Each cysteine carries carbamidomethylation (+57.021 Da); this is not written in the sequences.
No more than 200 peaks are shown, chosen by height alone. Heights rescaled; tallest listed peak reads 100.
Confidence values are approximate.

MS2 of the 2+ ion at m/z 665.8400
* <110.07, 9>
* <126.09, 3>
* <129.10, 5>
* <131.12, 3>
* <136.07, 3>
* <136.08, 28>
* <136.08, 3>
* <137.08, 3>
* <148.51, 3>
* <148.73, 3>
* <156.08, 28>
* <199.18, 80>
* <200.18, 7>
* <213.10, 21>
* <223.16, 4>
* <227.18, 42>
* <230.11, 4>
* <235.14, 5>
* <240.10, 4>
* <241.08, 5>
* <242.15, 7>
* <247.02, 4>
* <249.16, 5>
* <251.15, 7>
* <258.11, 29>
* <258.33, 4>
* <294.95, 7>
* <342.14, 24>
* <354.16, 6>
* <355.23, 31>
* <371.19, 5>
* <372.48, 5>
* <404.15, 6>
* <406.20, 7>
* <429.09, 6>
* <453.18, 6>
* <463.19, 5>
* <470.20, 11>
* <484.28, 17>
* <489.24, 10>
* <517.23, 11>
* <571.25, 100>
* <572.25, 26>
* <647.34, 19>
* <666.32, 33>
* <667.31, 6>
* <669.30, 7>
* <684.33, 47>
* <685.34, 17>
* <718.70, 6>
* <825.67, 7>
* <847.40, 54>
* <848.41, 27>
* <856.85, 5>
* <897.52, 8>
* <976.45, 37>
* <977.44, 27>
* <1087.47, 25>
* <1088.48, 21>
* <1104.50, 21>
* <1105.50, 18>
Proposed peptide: ILQEYITQEGH
Confidence: 0.90
PTMs: none
From protein: AP-1 complex subunit mu-1 (AP1M1, Q9BXS5)
Position in protein: 130-140
Organism: Homo sapiens
Measured neutral mass: 1329.665 Da
Peak identities:
* 571.25 = y5
* 199.18 = a2
* 847.40 = y7
* 684.33 = y6
* 227.18 = b2
* 976.45 = y8
* 355.23 = b3
* 258.11 = int(QE)
* 156.08 = y1
* 136.08 = immonium Y
* 848.41 = y7 13C
* 572.25 = y5 13C
* 1087.47 = y9-17
* 342.14 = y3
* 213.10 = y2
* 1088.48 = y9-17 13C
* 1104.50 = y9
* 647.34 = b5
* 1105.50 = y9 13C
* 685.34 = y6 13C
* 484.28 = b4
* 470.20 = y4
* 110.07 = immonium H
* 200.18 = a2 13C
* 242.15 = int(LQ)
* 406.20 = int(EYI)
* 453.18 = y4-17
* 371.19 = int(LQE)
* 240.10 = int(QE-18)
* 230.11 = int(TQ)
* 137.08 = immonium Y 13C

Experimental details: This one is from Homo sapiens. Acquired with HCD fragmentation.